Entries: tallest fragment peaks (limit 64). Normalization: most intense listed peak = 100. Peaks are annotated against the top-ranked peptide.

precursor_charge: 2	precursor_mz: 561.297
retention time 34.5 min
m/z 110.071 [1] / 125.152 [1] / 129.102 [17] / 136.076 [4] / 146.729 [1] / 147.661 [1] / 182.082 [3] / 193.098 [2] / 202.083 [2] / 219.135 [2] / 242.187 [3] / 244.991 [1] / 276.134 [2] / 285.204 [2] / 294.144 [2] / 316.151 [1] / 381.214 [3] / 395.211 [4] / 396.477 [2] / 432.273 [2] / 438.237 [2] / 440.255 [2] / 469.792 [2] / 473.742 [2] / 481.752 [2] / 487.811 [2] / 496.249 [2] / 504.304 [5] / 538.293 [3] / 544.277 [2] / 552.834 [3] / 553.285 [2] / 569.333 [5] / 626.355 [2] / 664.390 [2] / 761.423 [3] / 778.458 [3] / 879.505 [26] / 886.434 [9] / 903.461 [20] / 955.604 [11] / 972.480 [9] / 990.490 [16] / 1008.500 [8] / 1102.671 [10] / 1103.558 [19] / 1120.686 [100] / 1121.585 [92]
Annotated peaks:
mz,ion
110.071,H immonium
136.076,Y immonium
219.135,y2
285.204,b2
316.151,y3-NH3
395.211,b6^2
432.273,b3
569.333,b4
626.355,b5
886.434,b7-NH3
903.461,b7
972.480,b8-H2O
990.490,b8
1121.585,prec
Proposed peptide: RKFHGYNSL
Assignment confidence: confident, 99%
Formula: C51H76N16O13
Bond coverage: 7 of 8
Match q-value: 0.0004
Source protein: Monoacylglycerol lipase ABHD2 (ABHD2, P08910)
Residues: 309-317
Neutral mass: 1120.579 Da
Order taken from the database: R1-K2

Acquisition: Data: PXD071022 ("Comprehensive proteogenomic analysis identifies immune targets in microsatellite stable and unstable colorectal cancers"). organism=Homo sapiens. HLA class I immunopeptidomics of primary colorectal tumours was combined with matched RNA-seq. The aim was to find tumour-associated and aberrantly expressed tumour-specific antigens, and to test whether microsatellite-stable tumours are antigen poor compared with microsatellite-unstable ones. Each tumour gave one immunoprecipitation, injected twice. Recorded for this sample: material: primary tumor tissue (colon); clinical group: colorectal adenocarcinoma; extract: HLA class I peptides (W6/32 immunoprecipitation). Take into account that no protease digestion was applied to these peptides. Measured on Orbitrap Ascend.